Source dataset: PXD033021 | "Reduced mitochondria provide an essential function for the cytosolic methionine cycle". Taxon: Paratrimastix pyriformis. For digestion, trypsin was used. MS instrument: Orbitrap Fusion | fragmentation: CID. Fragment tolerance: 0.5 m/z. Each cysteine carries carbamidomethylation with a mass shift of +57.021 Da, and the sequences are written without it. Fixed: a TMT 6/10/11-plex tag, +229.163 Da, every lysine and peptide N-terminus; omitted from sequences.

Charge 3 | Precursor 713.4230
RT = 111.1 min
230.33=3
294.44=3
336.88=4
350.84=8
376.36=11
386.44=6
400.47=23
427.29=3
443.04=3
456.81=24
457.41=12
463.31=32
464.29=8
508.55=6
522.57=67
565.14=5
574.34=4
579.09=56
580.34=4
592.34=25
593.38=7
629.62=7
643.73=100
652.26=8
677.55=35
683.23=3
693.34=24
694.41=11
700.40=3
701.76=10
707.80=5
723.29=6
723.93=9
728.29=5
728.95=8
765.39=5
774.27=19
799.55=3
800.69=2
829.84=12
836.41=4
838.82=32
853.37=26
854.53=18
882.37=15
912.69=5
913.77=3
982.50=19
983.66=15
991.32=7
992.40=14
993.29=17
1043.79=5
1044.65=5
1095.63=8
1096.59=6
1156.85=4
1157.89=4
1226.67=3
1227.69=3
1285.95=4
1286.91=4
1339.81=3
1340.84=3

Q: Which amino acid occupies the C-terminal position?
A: K = lysine.

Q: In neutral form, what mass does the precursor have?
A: 2137.247 Da, where the mass equals 3 times (m/z − 1.00728).

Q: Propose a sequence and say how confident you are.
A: KIVLMLECTESK
Confidence: 0.99

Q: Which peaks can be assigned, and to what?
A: 376.36 -> y1 | 463.31 -> y2 | 592.34 -> y3 | 693.34 -> y4 | 853.37 -> y5 | 427.29 -> y5++ | 982.50 -> y6 | 1095.63 -> y7 | 1226.67 -> y8 | 1339.81 -> y9 | 700.40 -> b2 | 350.84 -> b2++ | 799.55 -> b3 | 400.47 -> b3++ | 912.69 -> b4 | 456.81 -> b4++ | 1043.79 -> b5 | 522.57 -> b5++ | 1156.85 -> b6 | 579.09 -> b6++ | 1285.95 -> b7 | 643.73 -> b7++ | 723.93 -> b8++ | 774.27 -> b9++ | 838.82 -> b10++ | 882.37 -> b11++ | 574.34 -> y3-H2O | 836.41 -> y5-NH3 | 464.29 -> y2 13C | 593.38 -> y3 13C | 694.41 -> y4 13C | 800.69 -> b3 13C | 854.53 -> y5 13C | 913.77 -> b4 13C | 983.66 -> y6 13C | 1096.59 -> y7 13C | 1227.69 -> y8 13C

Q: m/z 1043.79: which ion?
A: m/z 1043.79 is assigned as b5, that is, the first 5 residues (KIVLM), charge 1+.

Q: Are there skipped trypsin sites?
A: 1 (after K1).

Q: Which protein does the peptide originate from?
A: Ribosomal protein L36A (PAPYR_417, A0ABQ8UYG6), residues 186 to 197.